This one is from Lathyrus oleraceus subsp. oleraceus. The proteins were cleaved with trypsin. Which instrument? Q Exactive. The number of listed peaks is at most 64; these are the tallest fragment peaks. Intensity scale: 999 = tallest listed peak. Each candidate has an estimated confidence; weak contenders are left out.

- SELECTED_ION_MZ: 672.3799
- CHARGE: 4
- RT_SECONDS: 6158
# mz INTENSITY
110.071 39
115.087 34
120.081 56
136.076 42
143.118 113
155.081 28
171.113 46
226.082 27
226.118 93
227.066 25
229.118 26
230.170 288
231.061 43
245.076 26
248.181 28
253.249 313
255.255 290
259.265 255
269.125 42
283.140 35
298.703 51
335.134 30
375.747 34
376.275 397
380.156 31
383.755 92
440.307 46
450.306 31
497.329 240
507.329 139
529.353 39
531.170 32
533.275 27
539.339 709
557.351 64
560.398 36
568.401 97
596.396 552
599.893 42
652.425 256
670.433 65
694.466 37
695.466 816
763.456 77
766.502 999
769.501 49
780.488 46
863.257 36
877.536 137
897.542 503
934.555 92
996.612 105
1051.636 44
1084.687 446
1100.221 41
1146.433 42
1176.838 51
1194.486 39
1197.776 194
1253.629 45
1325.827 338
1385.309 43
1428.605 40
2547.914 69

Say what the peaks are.
376.28 (y1 +K[+229.1629]); 539.34 (y2 +Y); 652.43 (y3 +L); 780.49 (y4 +Q); 877.54 (y5 +P); 934.56 (y6 +G); 440.31 (b2 +[+229.1629]-PL); 497.33 (b3 +G); 596.40 (b4 +V); 695.47 (b5 +V); 766.50 (b6 +A); 897.54 (b7 +M); 996.61 (b8 +V); 763.46 (y4-NH3); 568.40 (a4); 143.12 (internal LG-CO); 155.08 (internal GP); 171.11 (internal LG); 226.12 (internal PQ); 227.07 (internal DE-H2O); 229.12 (internal ID); 231.06 (internal DD); 245.08 (internal DE); 269.13 (internal NGP); 283.14 (internal GPQ); 136.08 (imm. Y); 230.17 (whole tag)

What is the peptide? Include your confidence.
[+229.1629]-PLGVVAMVLGIDDENGPQLYK[+229.1629]
Reliability: 0.99

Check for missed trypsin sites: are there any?
No missed cleavages.